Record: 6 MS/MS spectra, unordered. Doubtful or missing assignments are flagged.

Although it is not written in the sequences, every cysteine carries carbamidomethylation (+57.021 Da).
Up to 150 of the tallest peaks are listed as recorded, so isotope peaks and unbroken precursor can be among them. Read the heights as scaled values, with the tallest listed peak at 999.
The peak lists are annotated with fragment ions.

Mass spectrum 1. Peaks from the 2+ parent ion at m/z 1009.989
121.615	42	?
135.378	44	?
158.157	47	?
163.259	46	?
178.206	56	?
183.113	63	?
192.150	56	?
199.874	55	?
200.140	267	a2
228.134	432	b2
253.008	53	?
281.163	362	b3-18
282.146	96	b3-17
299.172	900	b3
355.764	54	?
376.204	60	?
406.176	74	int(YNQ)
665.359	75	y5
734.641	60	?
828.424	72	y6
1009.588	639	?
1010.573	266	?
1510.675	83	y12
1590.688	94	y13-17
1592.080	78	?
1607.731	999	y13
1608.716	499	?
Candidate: QVAIPSYSESEYNQYLK, 90%
Matched intensity: 62%
Bonds covered: 6 of 16
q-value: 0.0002

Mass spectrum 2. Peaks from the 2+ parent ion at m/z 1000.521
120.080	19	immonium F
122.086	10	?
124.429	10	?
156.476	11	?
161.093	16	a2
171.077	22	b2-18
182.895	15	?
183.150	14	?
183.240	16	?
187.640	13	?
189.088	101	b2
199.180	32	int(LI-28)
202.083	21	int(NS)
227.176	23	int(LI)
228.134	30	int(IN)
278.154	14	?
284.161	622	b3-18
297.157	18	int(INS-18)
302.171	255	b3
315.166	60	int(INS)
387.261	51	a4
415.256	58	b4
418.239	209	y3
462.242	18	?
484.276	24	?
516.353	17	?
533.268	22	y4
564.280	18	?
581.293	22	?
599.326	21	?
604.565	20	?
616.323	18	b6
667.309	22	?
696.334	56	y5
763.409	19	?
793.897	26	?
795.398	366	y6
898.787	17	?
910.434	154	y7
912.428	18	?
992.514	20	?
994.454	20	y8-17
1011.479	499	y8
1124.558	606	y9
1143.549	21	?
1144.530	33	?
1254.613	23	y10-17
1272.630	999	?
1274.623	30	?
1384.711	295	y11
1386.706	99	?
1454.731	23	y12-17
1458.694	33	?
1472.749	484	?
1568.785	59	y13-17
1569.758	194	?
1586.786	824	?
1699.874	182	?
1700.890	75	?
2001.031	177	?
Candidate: STLINSLFLTDVYDRDK, 99%
Matched intensity: 51%
Bonds covered: 11 of 16
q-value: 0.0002

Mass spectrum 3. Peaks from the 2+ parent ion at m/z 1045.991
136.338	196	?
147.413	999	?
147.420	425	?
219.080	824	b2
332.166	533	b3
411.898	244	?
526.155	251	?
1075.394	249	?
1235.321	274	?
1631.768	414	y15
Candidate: M(ox)ALQGVDTSTQSINDYFGK, 60%

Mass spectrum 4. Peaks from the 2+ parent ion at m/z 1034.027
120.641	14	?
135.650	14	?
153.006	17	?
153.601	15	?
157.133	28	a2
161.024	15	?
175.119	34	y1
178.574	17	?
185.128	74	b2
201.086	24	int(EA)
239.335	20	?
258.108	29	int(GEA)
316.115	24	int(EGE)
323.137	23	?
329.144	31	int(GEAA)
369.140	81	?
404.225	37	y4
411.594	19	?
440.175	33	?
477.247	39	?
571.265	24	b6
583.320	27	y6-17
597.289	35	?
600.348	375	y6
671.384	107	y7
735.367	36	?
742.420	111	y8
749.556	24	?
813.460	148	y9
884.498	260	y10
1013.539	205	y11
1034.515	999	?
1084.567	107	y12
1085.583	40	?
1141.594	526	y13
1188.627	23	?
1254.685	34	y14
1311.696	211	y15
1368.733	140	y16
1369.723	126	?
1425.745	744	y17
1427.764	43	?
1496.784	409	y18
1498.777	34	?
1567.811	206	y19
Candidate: ALEGEAAGGGLGAEAAAAPVSAAR, 99%
Matched intensity: 70%
Bonds covered: 17 of 23
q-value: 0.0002

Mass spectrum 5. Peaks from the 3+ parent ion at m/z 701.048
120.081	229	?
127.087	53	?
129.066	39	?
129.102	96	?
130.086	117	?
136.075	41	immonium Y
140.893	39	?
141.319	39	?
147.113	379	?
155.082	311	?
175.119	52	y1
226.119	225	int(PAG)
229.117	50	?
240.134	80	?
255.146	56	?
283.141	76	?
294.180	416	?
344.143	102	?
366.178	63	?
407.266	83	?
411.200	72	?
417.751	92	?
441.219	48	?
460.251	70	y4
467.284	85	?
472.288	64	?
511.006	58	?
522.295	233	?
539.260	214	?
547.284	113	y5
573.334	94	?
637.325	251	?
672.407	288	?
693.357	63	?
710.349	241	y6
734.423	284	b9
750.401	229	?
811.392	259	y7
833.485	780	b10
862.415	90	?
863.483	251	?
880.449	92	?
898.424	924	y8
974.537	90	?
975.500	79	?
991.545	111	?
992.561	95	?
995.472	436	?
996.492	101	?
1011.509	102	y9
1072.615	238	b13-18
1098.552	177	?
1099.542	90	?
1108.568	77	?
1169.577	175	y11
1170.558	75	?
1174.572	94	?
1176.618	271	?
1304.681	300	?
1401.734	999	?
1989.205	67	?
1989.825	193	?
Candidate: VPAGAPLAGVVASLSTYSGVER, 99%
Matched intensity: 31%
Bonds covered: 10 of 21
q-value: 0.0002

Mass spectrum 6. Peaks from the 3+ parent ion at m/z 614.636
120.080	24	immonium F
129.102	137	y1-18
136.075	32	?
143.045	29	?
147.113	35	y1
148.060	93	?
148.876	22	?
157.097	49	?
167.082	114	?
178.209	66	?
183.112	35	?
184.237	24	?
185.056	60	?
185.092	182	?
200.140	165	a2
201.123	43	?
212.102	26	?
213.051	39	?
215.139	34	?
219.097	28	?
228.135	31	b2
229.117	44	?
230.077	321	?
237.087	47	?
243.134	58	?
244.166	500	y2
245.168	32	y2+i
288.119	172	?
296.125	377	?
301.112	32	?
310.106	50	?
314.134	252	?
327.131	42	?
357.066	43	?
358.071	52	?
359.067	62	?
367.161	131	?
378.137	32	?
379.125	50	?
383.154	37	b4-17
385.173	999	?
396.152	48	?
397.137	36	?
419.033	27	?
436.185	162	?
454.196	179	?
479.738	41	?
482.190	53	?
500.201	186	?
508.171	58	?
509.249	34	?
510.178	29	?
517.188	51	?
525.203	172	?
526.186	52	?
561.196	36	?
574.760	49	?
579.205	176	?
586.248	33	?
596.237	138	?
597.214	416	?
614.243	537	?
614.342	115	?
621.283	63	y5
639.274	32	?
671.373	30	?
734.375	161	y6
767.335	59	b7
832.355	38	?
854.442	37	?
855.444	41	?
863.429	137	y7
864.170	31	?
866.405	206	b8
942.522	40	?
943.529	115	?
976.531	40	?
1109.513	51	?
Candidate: NLGDHTEVIELDFDPK, 99%
Matched intensity: 19%
Bonds covered: 8 of 15
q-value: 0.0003

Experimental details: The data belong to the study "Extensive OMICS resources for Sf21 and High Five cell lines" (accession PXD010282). Species listed for the study: Spodoptera frugiperda and Trichoplusia ni. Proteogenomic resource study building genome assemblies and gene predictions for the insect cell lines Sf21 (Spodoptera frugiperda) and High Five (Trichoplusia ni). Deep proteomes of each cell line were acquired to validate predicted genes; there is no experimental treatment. Protein digestion was performed with trypsin. Peaks come from MaxQuant's processed lists, in which most multiply charged fragments are given as 1+.